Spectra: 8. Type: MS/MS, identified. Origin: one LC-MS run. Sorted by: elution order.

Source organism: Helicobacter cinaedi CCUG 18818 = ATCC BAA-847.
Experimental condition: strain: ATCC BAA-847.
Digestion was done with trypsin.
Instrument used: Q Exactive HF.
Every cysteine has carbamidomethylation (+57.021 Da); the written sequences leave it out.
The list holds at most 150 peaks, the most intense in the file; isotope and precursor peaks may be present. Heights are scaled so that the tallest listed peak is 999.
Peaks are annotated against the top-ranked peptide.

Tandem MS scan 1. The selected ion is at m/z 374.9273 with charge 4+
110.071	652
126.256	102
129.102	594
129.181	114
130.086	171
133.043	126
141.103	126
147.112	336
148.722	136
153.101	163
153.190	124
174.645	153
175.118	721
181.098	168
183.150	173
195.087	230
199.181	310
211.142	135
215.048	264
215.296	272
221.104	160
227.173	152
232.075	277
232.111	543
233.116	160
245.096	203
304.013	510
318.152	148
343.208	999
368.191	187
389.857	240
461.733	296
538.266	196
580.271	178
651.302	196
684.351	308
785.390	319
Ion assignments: 343.21 is y3 | 175.12 is y1 | 110.07 is imm(H) | 785.39 is y7 | 684.35 is y6 | 461.73 is y8++ | 232.08 is b2 | 133.04 is imm(C(cam))
Candidate: ACVPM(+15.99)HTFGHPAR
Conf.: 99%
Mods: oxidation on M5
Formula: C64H97N21O17S2
Error: -0.8 ppm
Share of listed intensity explained: 36%
Precursor neutral mass: 1495.680 Da
Stretches of unproven order: A1-C2, V3-M5, F8-H10, P11-A12

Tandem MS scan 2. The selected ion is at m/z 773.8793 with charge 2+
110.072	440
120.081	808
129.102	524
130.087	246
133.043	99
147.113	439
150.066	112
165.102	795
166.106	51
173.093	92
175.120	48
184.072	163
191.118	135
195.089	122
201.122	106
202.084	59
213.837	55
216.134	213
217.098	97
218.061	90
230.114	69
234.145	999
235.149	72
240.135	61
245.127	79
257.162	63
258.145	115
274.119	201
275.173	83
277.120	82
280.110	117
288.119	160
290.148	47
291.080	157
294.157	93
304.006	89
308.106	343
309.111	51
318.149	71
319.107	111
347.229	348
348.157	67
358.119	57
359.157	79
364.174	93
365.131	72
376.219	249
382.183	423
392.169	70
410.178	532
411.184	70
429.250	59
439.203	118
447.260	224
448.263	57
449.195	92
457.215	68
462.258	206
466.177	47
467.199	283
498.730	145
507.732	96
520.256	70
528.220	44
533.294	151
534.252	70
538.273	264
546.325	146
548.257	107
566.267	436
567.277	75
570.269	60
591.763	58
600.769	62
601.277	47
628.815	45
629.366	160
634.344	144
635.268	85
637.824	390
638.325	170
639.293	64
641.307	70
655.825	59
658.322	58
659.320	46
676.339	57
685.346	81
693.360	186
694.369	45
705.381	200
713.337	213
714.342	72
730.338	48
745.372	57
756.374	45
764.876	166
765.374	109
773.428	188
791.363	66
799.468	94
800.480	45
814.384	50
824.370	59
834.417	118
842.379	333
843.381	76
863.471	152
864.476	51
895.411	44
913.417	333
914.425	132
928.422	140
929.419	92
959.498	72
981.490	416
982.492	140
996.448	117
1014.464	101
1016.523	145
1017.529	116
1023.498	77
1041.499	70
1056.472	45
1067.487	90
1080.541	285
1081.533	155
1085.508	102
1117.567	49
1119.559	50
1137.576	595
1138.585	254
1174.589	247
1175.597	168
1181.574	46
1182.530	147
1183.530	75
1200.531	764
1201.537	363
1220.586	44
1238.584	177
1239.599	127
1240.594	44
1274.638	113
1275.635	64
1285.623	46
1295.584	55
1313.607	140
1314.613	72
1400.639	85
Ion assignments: 234.15 is y2 | 120.08 is imm(F) | 1200.53 is b13 | 1137.58 is y11 | 410.18 is b5 | 129.10 is y1-H2O | 110.07 is imm(H) | 147.11 is y1 | 566.27 is b7 | 382.18 is a5 | 981.49 is y9 | 637.82 is y12++ | 1201.54 is b13 M+1 | 347.23 is y3 | 842.38 is b9 | 913.42 is b10 | 467.20 is b6 | 538.27 is a7 | 1138.59 is y11 M+1 | 130.09 is y1-NH3 | 216.13 is y2-H2O | 713.34 is b8 | 462.26 is y4 | 705.38 is y7 | 638.33 is y12++ M+1 | 764.88 is precursor-H2O++ | 184.07 is b3-H2O | 288.12 is internal-TAD | 533.29 is y5 | 1182.53 is b13-H2O | 498.73 is b11-H2O++ | 634.34 is y6 | 982.49 is y9 M+1 | 1313.61 is b14 | 914.43 is b10 M+1 | 195.09 is internal-HG | 439.20 is a6 | 834.42 is y8 | 996.45 is b11-H2O | 1274.64 is y12 | 765.37 is precursor-H2O++ M+1 | 548.26 is b7-H2O | 201.12 is internal-IS | 1085.51 is b12 | 1014.46 is b11 | 507.73 is b11++ | 294.16 is internal-HGV | 173.09 is internal-AT | 449.20 is b6-H2O | 1067.49 is b12-H2O | 1400.64 is b15 | 277.12 is internal-FE | 685.35 is a8 | 359.16 is internal-ATAD | 843.38 is b9 M+1 | 1183.53 is b13-H2O M+1 | 714.34 is b8 M+1 | 235.15 is y2 M+1 | 1314.61 is b14 M+1 | 392.17 is b5-H2O | 534.25 is b12-H2O++ | 411.18 is b5 M+1 | 457.22 is b10++ | 348.16 is internal-FEA | 1275.64 is y12 M+1 | 600.77 is b13++ | 824.37 is b9-H2O | 202.08 is b3 | 591.76 is b13-H2O++ | 745.37 is y15++ | 1119.56 is y11-H2O | 814.38 is a9 | 1285.62 is a14 | 628.82 is y12-H2O++ | 895.41 is b10-H2O
Candidate: GSGAHGVFEATADISK
Conf.: 99%
Mods: none
Formula: C66H103N19O24
Error: +1.1 ppm
Share of listed intensity explained: 65%
Precursor neutral mass: 1545.744 Da
Stretches of unproven order: S2-G3
Probable co-eluting peptide: FCGTGCGIM(+15.99)VATQK (2+), giving 275.17 is y2 | 308.11 is b2 | 365.13 is b3 | 376.22 is y3 | 447.26 is y4 | 466.18 is b4 | 546.33 is y5 | 693.36 is y6 | 863.47 is y8 | 1023.50 is y9 | 1238.58 is y12

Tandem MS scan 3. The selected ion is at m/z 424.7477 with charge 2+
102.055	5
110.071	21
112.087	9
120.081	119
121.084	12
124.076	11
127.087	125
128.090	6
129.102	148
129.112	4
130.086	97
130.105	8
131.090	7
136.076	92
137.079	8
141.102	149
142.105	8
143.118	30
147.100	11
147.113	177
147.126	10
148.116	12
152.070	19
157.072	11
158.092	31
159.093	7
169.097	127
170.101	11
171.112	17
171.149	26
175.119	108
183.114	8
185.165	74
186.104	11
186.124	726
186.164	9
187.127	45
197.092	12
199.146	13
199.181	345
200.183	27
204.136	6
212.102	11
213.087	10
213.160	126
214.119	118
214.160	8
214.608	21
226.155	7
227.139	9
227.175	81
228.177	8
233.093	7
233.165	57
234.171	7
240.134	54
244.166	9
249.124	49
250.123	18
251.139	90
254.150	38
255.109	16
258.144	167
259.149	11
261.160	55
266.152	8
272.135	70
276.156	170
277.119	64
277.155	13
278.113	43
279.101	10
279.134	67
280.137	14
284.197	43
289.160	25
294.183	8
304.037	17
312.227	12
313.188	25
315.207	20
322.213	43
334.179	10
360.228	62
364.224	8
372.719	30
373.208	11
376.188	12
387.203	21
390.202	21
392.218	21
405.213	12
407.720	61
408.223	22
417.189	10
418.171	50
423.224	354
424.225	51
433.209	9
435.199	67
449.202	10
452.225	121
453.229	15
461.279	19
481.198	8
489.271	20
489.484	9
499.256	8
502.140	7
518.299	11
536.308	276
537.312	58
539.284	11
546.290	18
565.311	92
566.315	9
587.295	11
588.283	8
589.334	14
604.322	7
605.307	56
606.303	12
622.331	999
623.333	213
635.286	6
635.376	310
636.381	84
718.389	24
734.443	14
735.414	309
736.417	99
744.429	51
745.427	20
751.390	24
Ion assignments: 186.12 is a2 | 635.38 is y5 | 536.31 is y4 | 147.11 is y1 | 276.16 is y2 | 258.14 is y2-H2O | 129.10 is y1-H2O | 120.08 is imm(F) | 214.12 is b2 | 130.09 is y1-NH3 | 636.38 is y5 M+1 | 360.23 is internal-VLF | 537.31 is y4 M+1 | 187.13 is a2 M+1 | 313.19 is b3 | 390.20 is internal-LFE | 489.27 is internal-VLFE | 734.44 is y6 | 197.09 is b2-NH3 | 148.12 is y1 M+1 | 405.21 is y3-H2O | 121.08 is imm(F) M+1 | 312.23 is internal-VVL | 518.30 is y4-H2O | 259.15 is y2-H2O M+1 | 130.11 is y1-H2O M+1 | 131.09 is y1-NH3 M+1 | 102.06 is imm(E)
Candidate: NVVLFEK
Conf.: 98%
Mods: none
Formula: C40H65N9O11
Error: +0.6 ppm
Share of listed intensity explained: 34%
Precursor neutral mass: 847.481 Da
Stretches of unproven order: L4-F5

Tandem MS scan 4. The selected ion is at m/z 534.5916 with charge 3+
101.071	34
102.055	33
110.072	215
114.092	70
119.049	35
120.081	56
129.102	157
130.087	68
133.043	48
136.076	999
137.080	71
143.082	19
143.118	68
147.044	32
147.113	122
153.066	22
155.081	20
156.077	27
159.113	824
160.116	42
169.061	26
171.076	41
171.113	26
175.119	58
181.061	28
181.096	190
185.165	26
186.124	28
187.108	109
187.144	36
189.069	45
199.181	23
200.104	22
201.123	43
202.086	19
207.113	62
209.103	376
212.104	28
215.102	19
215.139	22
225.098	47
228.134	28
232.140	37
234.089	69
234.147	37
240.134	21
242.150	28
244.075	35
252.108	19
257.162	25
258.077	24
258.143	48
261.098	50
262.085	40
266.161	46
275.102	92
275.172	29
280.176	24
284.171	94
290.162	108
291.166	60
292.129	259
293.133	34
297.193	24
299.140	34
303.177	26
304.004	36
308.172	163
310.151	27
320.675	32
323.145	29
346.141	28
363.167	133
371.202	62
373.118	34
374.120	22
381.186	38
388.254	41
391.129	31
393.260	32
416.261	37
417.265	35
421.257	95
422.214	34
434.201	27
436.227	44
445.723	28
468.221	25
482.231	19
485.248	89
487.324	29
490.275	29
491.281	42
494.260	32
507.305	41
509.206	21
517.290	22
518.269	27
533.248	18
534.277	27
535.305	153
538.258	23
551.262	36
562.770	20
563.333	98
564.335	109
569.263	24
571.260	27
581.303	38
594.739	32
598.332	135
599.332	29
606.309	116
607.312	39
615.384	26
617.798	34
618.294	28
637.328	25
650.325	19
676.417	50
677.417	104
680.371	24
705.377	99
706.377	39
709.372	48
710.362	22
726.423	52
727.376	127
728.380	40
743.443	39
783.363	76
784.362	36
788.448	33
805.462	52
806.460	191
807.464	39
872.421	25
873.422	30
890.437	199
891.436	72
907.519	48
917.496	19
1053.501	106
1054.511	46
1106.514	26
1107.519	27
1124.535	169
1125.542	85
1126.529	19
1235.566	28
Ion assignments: 136.08 is imm(Y) | 159.11 is a2 | 292.13 is internal-YQ | 110.07 is imm(H) | 890.44 is y7 | 1124.54 is y9 | 129.10 is y1-H2O | 598.33 is y5 | 363.17 is internal-YQA | 727.38 is y6 | 147.11 is y1 | 187.11 is b2 | 1053.50 is y8 | 284.17 is y2 | 485.25 is y4 | 1125.54 is y9 M+1 | 891.44 is y7 M+1 | 137.08 is imm(Y) M+1 | 130.09 is y1-NH3 | 371.20 is y3 | 225.10 is internal-SH | 266.16 is y2-H2O | 1054.51 is y8 M+1 | 160.12 is a2 M+1 | 728.38 is y6 M+1 | 581.30 is y5-NH3 | 617.80 is y10-H2O++ | 101.07 is imm(Q) | 293.13 is internal-YQ M+1 | 102.06 is imm(E) | 599.33 is y5 M+1 | 228.13 is internal-LN | 445.72 is y7++ | 618.29 is y10-H2O++ M+1 | 1235.57 is y10-NH3 | 1107.52 is y9-NH3 | 468.22 is y4-NH3 | 872.42 is y7-H2O | 569.26 is internal-YYEL | 200.10 is internal-QA | 562.77 is y9++
Candidate: SVYQAYYELNSHK
Conf.: 99%
Mods: none
Formula: C73H104N18O23
Error: +0.5 ppm
Share of listed intensity explained: 48%
Precursor neutral mass: 1600.753 Da
Stretches of unproven order: S1-V2, Y3-Q4
Probable co-eluting peptide: CTEIFLQR (2+), giving 175.12 is y1 | 262.09 is b2 | 303.18 is y2 | 391.13 is b3 | 416.26 is y3 | 563.33 is y4 | 676.42 is y5 | 805.46 is y6

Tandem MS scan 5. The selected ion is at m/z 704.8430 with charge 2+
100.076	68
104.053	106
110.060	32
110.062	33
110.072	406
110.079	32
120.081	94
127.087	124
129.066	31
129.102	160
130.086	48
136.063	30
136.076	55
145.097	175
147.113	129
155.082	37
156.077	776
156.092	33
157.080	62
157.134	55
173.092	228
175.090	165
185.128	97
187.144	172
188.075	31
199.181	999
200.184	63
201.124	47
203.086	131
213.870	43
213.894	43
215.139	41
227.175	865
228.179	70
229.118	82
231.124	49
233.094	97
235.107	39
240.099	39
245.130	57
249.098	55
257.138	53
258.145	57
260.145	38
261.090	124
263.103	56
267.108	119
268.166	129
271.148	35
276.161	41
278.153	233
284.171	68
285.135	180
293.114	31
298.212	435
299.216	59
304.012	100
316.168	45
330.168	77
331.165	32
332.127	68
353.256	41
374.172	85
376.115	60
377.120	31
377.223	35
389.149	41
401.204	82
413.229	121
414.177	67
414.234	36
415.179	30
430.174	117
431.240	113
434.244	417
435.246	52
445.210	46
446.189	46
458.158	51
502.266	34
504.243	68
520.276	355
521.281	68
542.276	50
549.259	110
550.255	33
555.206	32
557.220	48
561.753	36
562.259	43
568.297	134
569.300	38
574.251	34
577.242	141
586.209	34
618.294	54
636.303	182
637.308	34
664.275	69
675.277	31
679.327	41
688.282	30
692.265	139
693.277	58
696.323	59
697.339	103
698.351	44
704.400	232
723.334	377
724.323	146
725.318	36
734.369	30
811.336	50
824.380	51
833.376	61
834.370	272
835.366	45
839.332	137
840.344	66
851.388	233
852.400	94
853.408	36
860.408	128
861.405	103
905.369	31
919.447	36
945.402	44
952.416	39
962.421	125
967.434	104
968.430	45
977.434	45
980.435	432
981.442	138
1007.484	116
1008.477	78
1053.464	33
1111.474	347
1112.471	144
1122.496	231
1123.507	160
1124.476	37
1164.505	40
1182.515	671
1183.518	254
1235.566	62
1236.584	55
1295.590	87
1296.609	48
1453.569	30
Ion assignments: 199.18 is a2 | 227.18 is b2 | 1182.52 is y11 | 298.21 is b3 | 980.44 is y9 | 434.24 is y4 | 723.33 is y7 | 1111.47 is y10 | 834.37 is y8-NH3 | 1183.52 is y11 M+1 | 278.15 is y2 | 851.39 is y8 | 636.30 is y6 | 175.09 is internal-AM-CO | 129.10 is y1-H2O | 1112.47 is y10 M+1 | 981.44 is y9 M+1 | 203.09 is internal-AM | 147.11 is y1 | 860.41 is b8 | 962.42 is y9-H2O | 261.09 is internal-ME | 104.05 is imm(M) | 861.41 is b8 M+1 | 185.13 is internal-LA | 233.09 is internal-ME-CO | 1295.59 is y12 | 228.18 is b2 M+1 | 332.13 is internal-AME | 200.18 is a2 M+1 | 833.38 is y8-H2O | 696.32 is precursor-NH3++ | 299.22 is b3 M+1 | 157.13 is internal-LA-CO | 618.29 is y6-H2O | 435.25 is y4 M+1 | 130.09 is y1-NH3 | 445.21 is internal-LAME | 835.37 is y8-NH3 M+1 | 316.17 is internal-LAM | 389.15 is internal-MEQ | 1164.51 is y11-H2O | 260.15 is y2-H2O | 377.22 is y3 | 637.31 is y6 M+1
Candidate: ILAMEQSSDGVMK
Conf.: 99%
Mods: none
Formula: C58H101N15O21S2
Error: -1.7 ppm
Share of listed intensity explained: 49%
Precursor neutral mass: 1407.671 Da
Stretches of unproven order: none

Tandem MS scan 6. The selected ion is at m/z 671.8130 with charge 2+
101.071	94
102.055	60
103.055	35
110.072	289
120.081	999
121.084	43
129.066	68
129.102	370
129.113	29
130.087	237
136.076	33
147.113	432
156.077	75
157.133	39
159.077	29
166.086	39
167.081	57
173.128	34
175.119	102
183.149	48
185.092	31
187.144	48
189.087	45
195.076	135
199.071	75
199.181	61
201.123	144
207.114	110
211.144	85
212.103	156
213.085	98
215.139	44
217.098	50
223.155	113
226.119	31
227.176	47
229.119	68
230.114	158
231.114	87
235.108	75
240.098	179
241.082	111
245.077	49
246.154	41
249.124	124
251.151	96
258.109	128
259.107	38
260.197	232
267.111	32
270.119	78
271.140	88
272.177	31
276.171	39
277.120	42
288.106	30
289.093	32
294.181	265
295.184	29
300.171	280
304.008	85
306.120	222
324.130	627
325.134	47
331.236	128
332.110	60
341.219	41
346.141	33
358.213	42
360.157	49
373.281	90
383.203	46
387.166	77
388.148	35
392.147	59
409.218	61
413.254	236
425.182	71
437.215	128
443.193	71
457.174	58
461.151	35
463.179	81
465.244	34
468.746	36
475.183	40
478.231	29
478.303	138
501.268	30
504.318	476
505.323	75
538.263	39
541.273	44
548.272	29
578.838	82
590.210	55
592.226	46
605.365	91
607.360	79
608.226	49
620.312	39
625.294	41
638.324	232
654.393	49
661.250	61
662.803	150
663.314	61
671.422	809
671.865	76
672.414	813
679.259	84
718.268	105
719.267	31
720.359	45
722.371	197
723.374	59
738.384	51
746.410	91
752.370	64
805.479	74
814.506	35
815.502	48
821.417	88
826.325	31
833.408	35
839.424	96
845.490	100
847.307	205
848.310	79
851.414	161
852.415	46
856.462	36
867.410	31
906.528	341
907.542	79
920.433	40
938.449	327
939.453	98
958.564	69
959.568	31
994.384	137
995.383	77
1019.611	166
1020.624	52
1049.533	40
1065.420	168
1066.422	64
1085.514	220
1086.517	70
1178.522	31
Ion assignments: 120.08 is imm(F) | 147.11 is y1 | 129.10 is y1-H2O | 938.45 is y8 | 130.09 is y1-NH3 | 260.20 is y2 | 1085.51 is y9 | 847.31 is b7-H2O | 722.37 is y6 | 240.10 is b2-H2O | 1065.42 is b9-H2O | 851.41 is y7 | 230.11 is a2 | 662.80 is precursor-H2O++ | 478.30 is y4 | 994.38 is b8-H2O | 258.11 is b2 | 331.24 is y3 | 241.08 is b2-NH3 | 718.27 is b6-H2O | 939.45 is y8 M+1 | 101.07 is a1 | 463.18 is internal-DEFA | 848.31 is b7-H2O M+1 | 995.38 is b8-H2O M+1 | 387.17 is b3-H2O | 1086.52 is y9 M+1 | 1066.42 is b9-H2O M+1 | 102.06 is imm(E) | 332.11 is internal-SED | 723.37 is y6 M+1 | 392.15 is internal-DEF | 852.42 is y7 M+1 | 121.08 is imm(F) M+1 | 920.43 is y8-H2O | 475.18 is b4-NH3 | 461.15 is internal-SEDE | 388.15 is b3-NH3 | 833.41 is y7-H2O | 719.27 is b6-H2O M+1
Candidate: QEFSEDEFAIK
Conf.: 99%
Mods: none
Formula: C60H87N13O22
Error: +1.9 ppm
Share of listed intensity explained: 36%
Precursor neutral mass: 1341.611 Da
Stretches of unproven order: Q1-E2, D6-E7

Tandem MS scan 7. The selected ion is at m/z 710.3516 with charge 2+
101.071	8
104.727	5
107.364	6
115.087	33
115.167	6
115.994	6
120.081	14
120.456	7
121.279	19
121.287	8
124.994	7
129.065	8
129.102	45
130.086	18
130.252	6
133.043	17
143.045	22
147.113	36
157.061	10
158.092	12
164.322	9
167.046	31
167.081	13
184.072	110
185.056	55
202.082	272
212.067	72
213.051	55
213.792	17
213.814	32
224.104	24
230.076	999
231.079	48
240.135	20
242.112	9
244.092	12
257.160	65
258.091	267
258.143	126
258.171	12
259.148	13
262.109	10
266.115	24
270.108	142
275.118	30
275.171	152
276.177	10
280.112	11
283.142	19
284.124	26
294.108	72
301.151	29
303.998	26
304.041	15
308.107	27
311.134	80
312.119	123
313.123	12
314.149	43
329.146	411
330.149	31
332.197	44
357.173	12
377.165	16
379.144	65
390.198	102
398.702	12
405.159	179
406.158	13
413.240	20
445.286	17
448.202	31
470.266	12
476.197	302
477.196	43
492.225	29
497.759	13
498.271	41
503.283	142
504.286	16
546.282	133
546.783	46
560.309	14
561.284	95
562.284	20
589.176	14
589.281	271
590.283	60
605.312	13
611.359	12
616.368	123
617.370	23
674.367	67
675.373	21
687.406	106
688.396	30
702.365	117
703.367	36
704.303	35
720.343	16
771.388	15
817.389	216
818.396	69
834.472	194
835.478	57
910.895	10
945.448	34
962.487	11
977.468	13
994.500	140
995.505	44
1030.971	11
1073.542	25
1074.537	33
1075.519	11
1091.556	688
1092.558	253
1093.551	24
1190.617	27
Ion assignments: 230.08 is b2 | 1091.56 is y9 | 329.15 is b3 | 476.20 is internal-PCFA | 202.08 is a2 | 589.28 is internal-PCFAL | 258.09 is internal-PC | 1092.56 is y9 M+1 | 834.47 is y7 | 405.16 is internal-PCF | 275.17 is y2 | 503.28 is y4 | 994.50 is y8 | 546.28 is y9++ | 258.14 is y2-NH3 | 312.12 is b3-NH3 | 616.37 is y5 | 702.37 is internal-PCFALL | 687.41 is y6 | 390.20 is y3 | 311.13 is b3-H2O | 212.07 is b2-H2O | 257.16 is y2-H2O | 379.14 is internal-CFA | 590.28 is internal-PCFAL M+1 | 835.48 is y7 M+1 | 213.05 is b2-NH3 | 231.08 is b2 M+1 | 546.78 is y9++ M+1 | 129.10 is y1-H2O | 332.20 is internal-FAL | 995.51 is y8 M+1 | 477.20 is internal-PCFA M+1 | 147.11 is y1 | 703.37 is internal-PCFALL M+1 | 1074.54 is y9-NH3 | 330.15 is b3 M+1 | 301.15 is a3 | 492.23 is internal-CFAL | 308.11 is internal-CF | 1190.62 is y10 | 1073.54 is y9-H2O | 1093.55 is y9 M+2 | 617.37 is y5 M+1 | 413.24 is internal-ALLD | 130.09 is y1-NH3 | 133.04 is imm(C(cam)) | 504.29 is y4 M+1 | 120.08 is imm(F) | 406.16 is internal-PCF M+1 | 497.76 is y8++ | 259.15 is y2-NH3 M+1 | 977.47 is y8-NH3 | 244.09 is internal-DQ | 313.12 is b3-NH3 M+1 | 280.11 is internal-CF-CO | 276.18 is y2 M+1 | 101.07 is imm(Q)
Candidate: NDVPCFALLDQK
Conf.: 99%
Mods: only the fixed ones
Formula: C62H98N16O20S
Error: +1.6 ppm
Share of listed intensity explained: 78%
Precursor neutral mass: 1418.689 Da
Stretches of unproven order: N1-D2

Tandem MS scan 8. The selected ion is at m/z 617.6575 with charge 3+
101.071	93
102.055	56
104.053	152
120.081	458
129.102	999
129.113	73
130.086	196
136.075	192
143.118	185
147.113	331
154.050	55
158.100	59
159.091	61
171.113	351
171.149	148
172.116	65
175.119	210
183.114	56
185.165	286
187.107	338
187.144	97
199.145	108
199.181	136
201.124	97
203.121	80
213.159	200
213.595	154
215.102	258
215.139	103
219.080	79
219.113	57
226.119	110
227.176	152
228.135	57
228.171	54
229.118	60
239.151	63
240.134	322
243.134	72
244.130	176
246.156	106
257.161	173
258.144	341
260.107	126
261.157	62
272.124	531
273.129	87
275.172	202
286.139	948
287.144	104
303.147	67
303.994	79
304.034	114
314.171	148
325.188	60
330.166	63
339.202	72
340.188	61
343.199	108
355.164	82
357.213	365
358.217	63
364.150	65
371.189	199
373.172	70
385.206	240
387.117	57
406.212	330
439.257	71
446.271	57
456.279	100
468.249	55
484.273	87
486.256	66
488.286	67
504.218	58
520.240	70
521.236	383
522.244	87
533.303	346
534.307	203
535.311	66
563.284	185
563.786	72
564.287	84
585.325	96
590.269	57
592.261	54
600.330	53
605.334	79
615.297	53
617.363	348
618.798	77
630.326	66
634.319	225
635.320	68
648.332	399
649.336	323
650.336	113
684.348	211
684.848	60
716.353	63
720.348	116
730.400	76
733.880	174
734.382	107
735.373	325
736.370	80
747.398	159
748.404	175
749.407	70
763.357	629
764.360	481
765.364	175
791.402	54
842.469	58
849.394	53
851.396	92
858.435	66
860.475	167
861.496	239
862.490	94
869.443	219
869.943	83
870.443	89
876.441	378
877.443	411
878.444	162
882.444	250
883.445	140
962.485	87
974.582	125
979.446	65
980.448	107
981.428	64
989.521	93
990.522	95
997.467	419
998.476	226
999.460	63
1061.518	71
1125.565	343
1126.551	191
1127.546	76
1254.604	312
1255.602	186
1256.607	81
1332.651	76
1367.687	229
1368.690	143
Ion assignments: 129.10 is y1-H2O | 286.14 is b3 | 272.12 is internal-GDV | 120.08 is imm(F) | 997.47 is y8 | 521.24 is y4 | 357.21 is a4 | 171.11 is b2 | 1125.57 is y9 | 258.14 is a3 | 147.11 is y1 | 406.21 is y3 | 735.37 is y6 | 1254.60 is y10 | 882.44 is y7 | 385.21 is b4 | 1367.69 is y11 | 998.48 is y8 M+1 | 634.32 is y5 | 869.44 is y15++ | 684.35 is y11++ | 275.17 is y2 | 371.19 is internal-GDVV | 130.09 is y1-NH3 | 1255.60 is y10 M+1 | 143.12 is a2 | 563.28 is y9++ | 733.88 is y12++ | 257.16 is y2-H2O | 104.05 is imm(M) | 314.17 is internal-DVV | 1368.69 is y11 M+1 | 883.45 is y7 M+1 | 734.38 is y12++ M+1 | 980.45 is y8-NH3 | 287.14 is b3 M+1 | 456.28 is a5 | 101.07 is imm(Q) | 870.44 is y15++ M+2 | 484.27 is b5 | 522.24 is y4 M+1 | 273.13 is internal-GDV M+1 | 564.29 is y9++ M+2 | 869.94 is y15++ M+1 | 355.16 is internal-EKD-H2O | 1256.61 is y10 M+2 | 736.37 is y6 M+1 | 563.79 is y9++ M+1 | 373.17 is internal-EKD | 520.24 is internal-EKDF | 635.32 is y5 M+1 | 486.26 is internal-LEKD | 364.15 is internal-DFT | 979.45 is y8-H2O | 172.12 is b2 M+1 | 358.22 is a4 M+1 | 330.17 is internal-TLD | 684.85 is y11++ M+1 | 504.22 is y4-NH3 | 102.06 is imm(E)
Candidate: LGDVVLEKDFTLDMQK
Conf.: 99%
Mods: none
Formula: C82H135N19O27S
Error: +0.6 ppm
Share of listed intensity explained: 50%
Precursor neutral mass: 1849.951 Da
Stretches of unproven order: none
Probable co-eluting peptide: VKFEGSVLILDDSSIAR (3+), giving 175.12 is y1 | 228.17 is b2 | 246.16 is y2 | 446.27 is y4 | 533.30 is y5 | 648.33 is b6 | 763.36 is y7 | 876.44 is y8 | 989.52 is y9